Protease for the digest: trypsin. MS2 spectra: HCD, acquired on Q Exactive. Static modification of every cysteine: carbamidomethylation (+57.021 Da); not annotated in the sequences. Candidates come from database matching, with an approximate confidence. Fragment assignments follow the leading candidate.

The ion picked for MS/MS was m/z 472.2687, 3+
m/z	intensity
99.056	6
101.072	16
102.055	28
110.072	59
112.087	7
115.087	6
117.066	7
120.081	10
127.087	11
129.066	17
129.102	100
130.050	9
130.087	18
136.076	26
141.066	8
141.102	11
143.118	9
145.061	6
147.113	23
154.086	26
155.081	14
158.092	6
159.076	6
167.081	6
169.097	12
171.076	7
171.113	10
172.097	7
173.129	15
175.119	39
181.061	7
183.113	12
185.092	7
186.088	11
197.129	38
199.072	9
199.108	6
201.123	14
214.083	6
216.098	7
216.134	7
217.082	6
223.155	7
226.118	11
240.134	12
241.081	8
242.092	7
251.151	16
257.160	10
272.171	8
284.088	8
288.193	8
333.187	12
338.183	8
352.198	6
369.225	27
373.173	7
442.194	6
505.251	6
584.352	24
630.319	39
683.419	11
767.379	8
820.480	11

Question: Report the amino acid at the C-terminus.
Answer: R (arginine).

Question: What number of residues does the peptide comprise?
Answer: The peptide is 13 residues long.

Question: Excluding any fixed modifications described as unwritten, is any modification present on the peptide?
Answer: No, nothing to report.

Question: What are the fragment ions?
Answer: 175.119: y(1) +R | 272.171: y(2) +P | 369.225: y(3) +P | 584.352: y(5) +SK | 683.419: y(6) +V | 820.480: y(7) +H | 145.061: b(2) +GS | 158.092: y(1)-17 | 352.198: y(3)-17 | 214.083: b(3)-18 | 117.066: a(2) | 338.183: internal-SLH | 110.072: H immonium | 112.087: R-17 immonium

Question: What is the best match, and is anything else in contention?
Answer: {"GSSLHLHVSKPPR": "99%"}

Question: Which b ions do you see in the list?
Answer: b2.